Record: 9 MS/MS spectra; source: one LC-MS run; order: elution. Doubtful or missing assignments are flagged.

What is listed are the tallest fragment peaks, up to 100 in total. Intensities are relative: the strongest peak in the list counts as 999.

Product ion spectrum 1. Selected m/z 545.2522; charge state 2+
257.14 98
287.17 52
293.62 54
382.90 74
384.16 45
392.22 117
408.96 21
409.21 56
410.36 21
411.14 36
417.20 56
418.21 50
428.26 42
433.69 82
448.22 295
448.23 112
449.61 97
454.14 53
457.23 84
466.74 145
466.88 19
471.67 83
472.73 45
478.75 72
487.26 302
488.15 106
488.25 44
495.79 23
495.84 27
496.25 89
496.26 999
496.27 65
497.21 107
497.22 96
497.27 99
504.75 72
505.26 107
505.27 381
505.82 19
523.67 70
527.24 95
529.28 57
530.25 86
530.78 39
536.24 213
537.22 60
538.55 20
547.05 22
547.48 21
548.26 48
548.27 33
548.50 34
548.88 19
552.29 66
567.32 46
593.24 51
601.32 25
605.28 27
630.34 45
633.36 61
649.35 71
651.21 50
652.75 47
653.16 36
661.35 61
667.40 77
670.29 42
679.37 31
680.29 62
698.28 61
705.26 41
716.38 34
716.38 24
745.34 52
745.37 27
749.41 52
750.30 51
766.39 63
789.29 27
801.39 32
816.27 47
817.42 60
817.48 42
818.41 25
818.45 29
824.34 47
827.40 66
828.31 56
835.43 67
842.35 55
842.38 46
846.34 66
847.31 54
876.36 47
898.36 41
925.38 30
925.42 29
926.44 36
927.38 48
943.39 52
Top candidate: S[+79.9663]RSLSSSGTK
Confidence: 0.75
Other contenders: SRS[+79.9663]LSSSGTK, 0.20
Localization is not certain.
Annotated peaks for the leading candidate: 392.22 (y(4)), 679.37 (y(7) +LSS), 766.39 (y(8) +S), 411.14 (b(3) +S[+79.9663]RS), 698.28 (b(6) +LSS), 842.35 (b(8) +SG), 943.39 (b(9) +T), 287.17 (y(3)-H2O), 548.27 (y(6)-H2O), 661.35 (y(7)-H2O), 593.24 (b(5)-H2O), 257.14 (b(5)-H3PO4++), 680.29 (b(6)-H2O), 384.16 (b(7)-H2O++), 824.34 (b(8)-H2O), 925.38 (b(9)-H2O), 496.26 (p-H3PO4++), 536.24 (p-H2O++)

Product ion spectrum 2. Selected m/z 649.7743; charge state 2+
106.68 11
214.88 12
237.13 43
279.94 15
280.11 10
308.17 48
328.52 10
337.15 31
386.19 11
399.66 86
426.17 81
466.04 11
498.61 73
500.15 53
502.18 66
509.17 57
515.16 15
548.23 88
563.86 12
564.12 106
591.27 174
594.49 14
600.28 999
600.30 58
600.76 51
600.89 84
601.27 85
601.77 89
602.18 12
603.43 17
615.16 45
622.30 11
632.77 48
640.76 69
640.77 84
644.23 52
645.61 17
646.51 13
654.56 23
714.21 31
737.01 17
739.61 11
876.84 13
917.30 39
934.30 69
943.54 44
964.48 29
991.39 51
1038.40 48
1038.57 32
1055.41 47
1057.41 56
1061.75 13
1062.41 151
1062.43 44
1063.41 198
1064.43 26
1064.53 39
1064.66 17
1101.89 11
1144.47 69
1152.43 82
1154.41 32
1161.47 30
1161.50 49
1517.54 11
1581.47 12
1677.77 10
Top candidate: HVATEY[+79.9663]QENK
Confidence: 0.90
Other contenders: nothing close
PTMs: phosphorylation on Y6; Theoretical neutral mass: 1297.5340 Da; Precursor mass error: +0.0 ppm; Order not fixed by the main ion series: T4-E8
Annotated peaks: 991.39 (y(7)), 1062.41 (y(8) +A), 1161.47 (y(9) +V), 237.13 (b(2) +HV), 308.17 (b(3) +A), 1038.40 (b(8)), 1152.43 (b(9) +N), 1144.47 (y(9)-NH3), 640.77 (p-H2O++), 1063.41 (y(8) iso1)

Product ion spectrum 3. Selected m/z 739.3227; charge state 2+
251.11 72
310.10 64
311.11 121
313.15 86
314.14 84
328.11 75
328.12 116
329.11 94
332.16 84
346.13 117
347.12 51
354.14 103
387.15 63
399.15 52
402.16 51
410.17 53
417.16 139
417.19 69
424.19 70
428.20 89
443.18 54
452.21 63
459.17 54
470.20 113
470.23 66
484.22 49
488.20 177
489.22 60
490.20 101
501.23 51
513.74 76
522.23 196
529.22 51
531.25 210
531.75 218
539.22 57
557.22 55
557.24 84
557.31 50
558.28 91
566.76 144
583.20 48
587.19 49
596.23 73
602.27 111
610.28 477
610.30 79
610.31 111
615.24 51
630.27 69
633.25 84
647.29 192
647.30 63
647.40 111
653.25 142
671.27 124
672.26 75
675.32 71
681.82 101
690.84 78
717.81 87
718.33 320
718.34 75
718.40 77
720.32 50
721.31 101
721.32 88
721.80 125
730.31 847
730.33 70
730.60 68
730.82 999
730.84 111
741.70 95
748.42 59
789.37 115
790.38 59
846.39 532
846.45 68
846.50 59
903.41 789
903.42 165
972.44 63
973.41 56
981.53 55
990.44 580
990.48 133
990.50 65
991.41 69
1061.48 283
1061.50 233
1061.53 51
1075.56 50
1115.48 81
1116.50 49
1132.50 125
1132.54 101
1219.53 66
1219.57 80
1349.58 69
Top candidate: EESAASGGAAY[+79.9663]TKR
Confidence: 0.99
Other contenders: nothing close
PTMs: phosphorylation on Y11; Theoretical neutral mass: 1476.6246 Da; Precursor mass error: +4.2 ppm; Order not fixed by the main ion series: Y11-R14
Annotated peaks: 647.29 (y(4)), 718.33 (y(5) +A), 789.37 (y(6) +A), 846.39 (y(7) +G), 903.41 (y(8) +G), 452.21 (y(8)++), 990.44 (y(9) +S), 1061.48 (y(10) +A), 531.25 (y(10)++), 1132.50 (y(11) +A), 566.76 (y(11)++), 1219.53 (y(12) +S), 610.28 (y(12)++), 346.13 (b(3) +EES), 417.16 (b(4) +A), 488.20 (b(5) +A), 630.27 (y(4)-NH3), 972.44 (y(9)-H2O), 973.41 (y(9)-NH3), 522.23 (y(10)-H2O++), 1115.48 (y(11)-NH3), 328.12 (b(3)-H2O), 399.15 (b(4)-H2O), 557.22 (b(6)-H2O), 671.27 (b(8)-H2O), 730.31 (p-H2O++), 730.82 (p-NH3++), 531.75 (y(10)++ iso1)

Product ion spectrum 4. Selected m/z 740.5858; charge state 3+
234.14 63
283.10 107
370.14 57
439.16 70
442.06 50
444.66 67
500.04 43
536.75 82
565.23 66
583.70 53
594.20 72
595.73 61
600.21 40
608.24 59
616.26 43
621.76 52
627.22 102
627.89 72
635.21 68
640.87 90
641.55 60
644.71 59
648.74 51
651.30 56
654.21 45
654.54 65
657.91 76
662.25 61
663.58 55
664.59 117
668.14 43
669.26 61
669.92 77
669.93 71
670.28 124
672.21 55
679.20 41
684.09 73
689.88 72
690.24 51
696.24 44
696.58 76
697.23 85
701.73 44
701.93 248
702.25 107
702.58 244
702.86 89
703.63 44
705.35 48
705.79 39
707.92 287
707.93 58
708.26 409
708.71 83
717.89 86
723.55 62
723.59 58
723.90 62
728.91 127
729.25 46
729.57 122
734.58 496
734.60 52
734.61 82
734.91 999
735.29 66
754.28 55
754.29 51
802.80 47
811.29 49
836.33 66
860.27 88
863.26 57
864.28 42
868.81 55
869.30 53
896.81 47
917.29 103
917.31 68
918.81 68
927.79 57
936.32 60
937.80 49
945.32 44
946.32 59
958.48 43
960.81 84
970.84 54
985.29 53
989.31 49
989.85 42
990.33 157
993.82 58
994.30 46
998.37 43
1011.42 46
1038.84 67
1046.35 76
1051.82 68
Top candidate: QNGSNDSDRY[+79.9663]S[+79.9663]DNEEDSK
Confidence: 0.45
Other contenders: QNGSNDS[+79.9663]DRYS[+79.9663]DNEEDSK, 0.35; QNGSNDS[+79.9663]DRY[+79.9663]SDNEEDSK, 0.10
Localization is not certain.
Annotated peaks for the leading candidate: 234.14 (y(2) +SK), 836.33 (y(7)), 701.73 (y(10)++ +RY[+79.9663]S[+79.9663]), 860.27 (y(13)++ +DSD), 917.29 (y(14)++ +N), 960.81 (y(15)++ +S), 989.31 (y(16)++ +G), 1046.35 (y(17)++ +N), 993.82 (b(16)++), 811.29 (y(13)-H3PO4++), 283.10 (b(3)-NH3), 370.14 (b(4)-NH3), 600.21 (b(10)-H2O++), 863.26 (b(14)-NH3++), 927.79 (b(15)-NH3++), 985.29 (b(16)-NH3++), 707.92 (p-H3PO4+++), 734.58 (p-H2O+++), 734.91 (p-NH3+++), 708.26 (p-H3PO4+++ iso1)

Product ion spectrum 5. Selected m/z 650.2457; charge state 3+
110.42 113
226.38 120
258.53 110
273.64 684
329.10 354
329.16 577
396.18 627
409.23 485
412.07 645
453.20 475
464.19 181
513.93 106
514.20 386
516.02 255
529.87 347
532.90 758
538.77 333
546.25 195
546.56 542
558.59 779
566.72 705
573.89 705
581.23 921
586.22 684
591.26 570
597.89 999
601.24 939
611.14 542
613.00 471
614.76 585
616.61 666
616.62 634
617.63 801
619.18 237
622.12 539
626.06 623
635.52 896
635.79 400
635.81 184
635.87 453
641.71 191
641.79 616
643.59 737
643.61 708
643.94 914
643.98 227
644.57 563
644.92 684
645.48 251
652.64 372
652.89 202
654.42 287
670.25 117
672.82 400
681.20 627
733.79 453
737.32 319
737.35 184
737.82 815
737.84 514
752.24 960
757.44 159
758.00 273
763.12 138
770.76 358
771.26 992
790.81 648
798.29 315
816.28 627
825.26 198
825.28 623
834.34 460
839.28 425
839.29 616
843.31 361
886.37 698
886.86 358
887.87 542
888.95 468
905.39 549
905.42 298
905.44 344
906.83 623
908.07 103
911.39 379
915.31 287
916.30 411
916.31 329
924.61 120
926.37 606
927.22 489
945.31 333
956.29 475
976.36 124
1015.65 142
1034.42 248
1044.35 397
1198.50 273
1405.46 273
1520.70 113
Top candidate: HY[+79.9663]NGEAYEDDEHHPR
Confidence: 0.90
Other contenders: nothing close
PTMs: phosphorylation on Y2; Theoretical neutral mass: 1947.7173 Da; Precursor mass error: -1.1 ppm; Order not fixed by the main ion series: H1-E5, D9-E11, P14-R15
Annotated peaks: 409.23 (y(3) +HPR), 273.64 (y(4)++ +H), 905.39 (y(7) +DDE), 453.20 (y(7)++), 1034.42 (y(8) +E), 681.20 (b(5)), 752.24 (b(6) +A), 915.31 (b(7) +Y), 1044.35 (b(8) +E), 770.76 (b(12)++), 839.28 (b(13)++ +H), 329.16 (y(5)-H2O++), 644.57 (p-NH3+++), 916.31 (b(7) iso1)

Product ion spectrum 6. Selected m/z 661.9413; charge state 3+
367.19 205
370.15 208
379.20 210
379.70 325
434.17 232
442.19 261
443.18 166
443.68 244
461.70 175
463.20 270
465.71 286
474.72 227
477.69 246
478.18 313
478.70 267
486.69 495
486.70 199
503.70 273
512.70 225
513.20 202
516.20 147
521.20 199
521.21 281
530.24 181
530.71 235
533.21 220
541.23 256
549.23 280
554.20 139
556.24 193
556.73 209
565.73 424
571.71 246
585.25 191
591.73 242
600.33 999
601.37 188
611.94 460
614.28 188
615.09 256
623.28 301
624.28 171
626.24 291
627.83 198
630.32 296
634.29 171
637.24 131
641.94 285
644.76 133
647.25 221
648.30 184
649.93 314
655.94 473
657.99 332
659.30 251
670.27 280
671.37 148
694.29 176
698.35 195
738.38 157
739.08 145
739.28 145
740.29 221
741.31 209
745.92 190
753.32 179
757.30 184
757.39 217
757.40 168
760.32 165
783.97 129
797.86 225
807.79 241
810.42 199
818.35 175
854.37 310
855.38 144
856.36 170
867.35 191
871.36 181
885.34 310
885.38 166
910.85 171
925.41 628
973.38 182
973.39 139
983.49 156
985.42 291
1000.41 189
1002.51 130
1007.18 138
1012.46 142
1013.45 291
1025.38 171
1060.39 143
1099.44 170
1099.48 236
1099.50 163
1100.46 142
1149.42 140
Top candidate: THC[+57.0215]VGDSQSSASS[+79.9663]PPATSK
Confidence: 0.60
Other contenders: THC[+57.0215]VGDSQSSAS[+79.9663]SPPATSK, 0.25
Localization is not certain.
Annotated peaks for the leading candidate: 600.33 (y(6)), 854.37 (y(8) +SS[+79.9663]), 925.41 (y(9) +A), 463.20 (y(9)++), 1099.48 (y(11) +SS), 670.27 (b(6)), 757.30 (b(7) +S), 885.34 (b(8) +Q), 443.18 (b(8)++), 486.69 (b(9)++ +S), 565.73 (b(11)++ +SA), 541.23 (y(11)-H2O++), 739.28 (b(7)-H2O), 370.15 (b(7)-H2O++), 867.35 (b(8)-H2O), 434.17 (b(8)-H2O++), 477.69 (b(9)-H2O++), 478.18 (b(9)-NH3++), 521.21 (b(10)-H2O++), 556.73 (b(11)-H2O++), 910.85 (b(18)-NH3++), 655.94 (p-H2O+++), 367.19 (internal PPAT)

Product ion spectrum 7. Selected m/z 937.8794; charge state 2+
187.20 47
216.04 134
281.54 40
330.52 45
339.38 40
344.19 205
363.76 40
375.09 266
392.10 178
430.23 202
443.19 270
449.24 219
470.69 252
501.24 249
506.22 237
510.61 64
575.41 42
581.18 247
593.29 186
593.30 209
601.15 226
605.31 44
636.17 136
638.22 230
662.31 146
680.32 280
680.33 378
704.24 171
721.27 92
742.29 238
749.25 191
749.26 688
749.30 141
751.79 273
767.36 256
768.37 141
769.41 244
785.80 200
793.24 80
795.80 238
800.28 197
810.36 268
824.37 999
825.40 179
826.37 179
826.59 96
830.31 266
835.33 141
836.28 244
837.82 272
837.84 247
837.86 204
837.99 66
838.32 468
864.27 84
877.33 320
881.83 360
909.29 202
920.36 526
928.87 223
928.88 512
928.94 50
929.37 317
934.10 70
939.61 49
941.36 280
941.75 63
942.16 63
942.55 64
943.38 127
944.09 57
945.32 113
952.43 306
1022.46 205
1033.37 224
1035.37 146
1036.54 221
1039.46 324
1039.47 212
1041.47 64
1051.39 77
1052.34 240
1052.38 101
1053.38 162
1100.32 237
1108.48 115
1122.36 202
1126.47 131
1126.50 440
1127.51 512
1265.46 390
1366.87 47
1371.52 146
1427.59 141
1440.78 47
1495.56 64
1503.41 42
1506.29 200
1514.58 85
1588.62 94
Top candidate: LSSSMY[+79.9663]SSQGSSGSSQSK
Confidence: 0.95
Other contenders: nothing close
PTMs: phosphorylation on Y6; Theoretical neutral mass: 1873.7401 Da; Precursor mass error: +2.2 ppm; Order not fixed by the main ion series: L1-S2, S3-M5, G13-S14, S15-K18
Annotated peaks: 449.24 (y(4)), 593.29 (y(6) +GS), 680.32 (y(7) +S), 767.36 (y(8) +S), 824.37 (y(9) +G), 952.43 (y(10) +Q), 1039.46 (y(11) +S), 1126.50 (y(12) +S), 837.82 (y(16)++), 506.22 (b(5)), 749.26 (b(6) +Y[+79.9663]), 836.28 (b(7) +S), 1051.39 (b(9) +SQ), 344.19 (y(3)-H2O), 662.31 (y(7)-H2O), 1108.48 (y(12)-H2O), 742.29 (y(14)-NH3++), 785.80 (y(15)-NH3++), 1033.37 (b(9)-H2O), 1265.46 (b(12)-NH3), 1495.56 (b(15)-H2O), 721.27 (a(6)), 928.87 (p-H2O++), 929.37 (p-NH3++), 1052.38 (b(9) iso1), 1127.51 (y(12) iso1)

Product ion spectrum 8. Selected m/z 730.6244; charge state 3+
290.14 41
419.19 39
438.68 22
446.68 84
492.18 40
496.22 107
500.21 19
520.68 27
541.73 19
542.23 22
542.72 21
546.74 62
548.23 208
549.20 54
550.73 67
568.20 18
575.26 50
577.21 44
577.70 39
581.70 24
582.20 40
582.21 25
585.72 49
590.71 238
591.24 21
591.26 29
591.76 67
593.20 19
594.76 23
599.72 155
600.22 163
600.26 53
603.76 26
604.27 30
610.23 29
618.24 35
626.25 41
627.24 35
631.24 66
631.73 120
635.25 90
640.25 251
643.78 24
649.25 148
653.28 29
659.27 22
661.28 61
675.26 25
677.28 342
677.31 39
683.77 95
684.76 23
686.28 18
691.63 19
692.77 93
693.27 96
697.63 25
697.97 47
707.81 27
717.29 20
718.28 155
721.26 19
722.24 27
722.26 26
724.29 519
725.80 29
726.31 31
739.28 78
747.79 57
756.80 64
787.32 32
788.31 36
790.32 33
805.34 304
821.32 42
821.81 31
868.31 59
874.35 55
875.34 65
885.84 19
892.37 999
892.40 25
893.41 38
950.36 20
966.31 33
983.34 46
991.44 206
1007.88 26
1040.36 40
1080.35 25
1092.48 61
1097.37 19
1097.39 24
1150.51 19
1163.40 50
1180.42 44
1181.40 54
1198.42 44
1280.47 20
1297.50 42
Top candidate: not identified

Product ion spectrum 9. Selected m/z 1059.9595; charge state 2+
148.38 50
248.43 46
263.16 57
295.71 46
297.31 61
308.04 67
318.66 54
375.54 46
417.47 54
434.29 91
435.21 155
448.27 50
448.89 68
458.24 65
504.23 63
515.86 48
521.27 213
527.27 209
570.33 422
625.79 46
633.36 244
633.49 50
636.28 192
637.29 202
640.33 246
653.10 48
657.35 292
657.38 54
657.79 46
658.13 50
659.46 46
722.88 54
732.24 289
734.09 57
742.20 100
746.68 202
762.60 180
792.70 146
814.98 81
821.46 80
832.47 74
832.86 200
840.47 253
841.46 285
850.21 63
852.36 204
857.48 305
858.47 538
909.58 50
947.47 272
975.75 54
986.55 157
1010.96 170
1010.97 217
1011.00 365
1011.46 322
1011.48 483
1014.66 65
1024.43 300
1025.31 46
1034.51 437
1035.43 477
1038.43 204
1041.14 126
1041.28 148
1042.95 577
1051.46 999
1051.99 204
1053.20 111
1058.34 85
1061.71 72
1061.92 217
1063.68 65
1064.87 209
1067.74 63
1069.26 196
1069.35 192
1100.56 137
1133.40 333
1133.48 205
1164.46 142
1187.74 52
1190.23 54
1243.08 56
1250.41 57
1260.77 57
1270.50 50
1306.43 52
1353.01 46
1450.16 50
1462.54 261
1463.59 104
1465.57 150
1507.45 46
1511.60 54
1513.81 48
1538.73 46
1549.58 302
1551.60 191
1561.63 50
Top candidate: ASQGLLSSIENS[+79.9663]ESDSSEAK
Confidence: 0.75
Other contenders: ASQGLLSSIENSES[+79.9663]DSSEAK, 0.15
Localization is not certain.
Annotated peaks for the leading candidate: 521.27 (y(5)), 636.28 (y(6) +D), 852.36 (y(8) +ES), 1133.40 (y(10) +NS[+79.9663]), 1462.54 (y(13) +SIE), 1549.58 (y(14) +S), 1024.43 (y(19)++), 570.33 (b(6)), 657.35 (b(7) +S), 857.48 (b(9) +SI), 1100.56 (b(11) +EN), 504.23 (y(5)-NH3), 1035.43 (y(10)-H3PO4), 1164.46 (y(11)-H3PO4), 640.33 (b(7)-NH3), 1010.97 (p-H3PO4++), 1051.46 (p-NH3++), 1011.48 (p-H3PO4++ iso1)

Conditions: The material is from Homo sapiens. Sample conditions: strain: HEK293T; material: cell lysate; extract: TiO2 phosphopeptide enrichment. Protease for the digest: trypsin.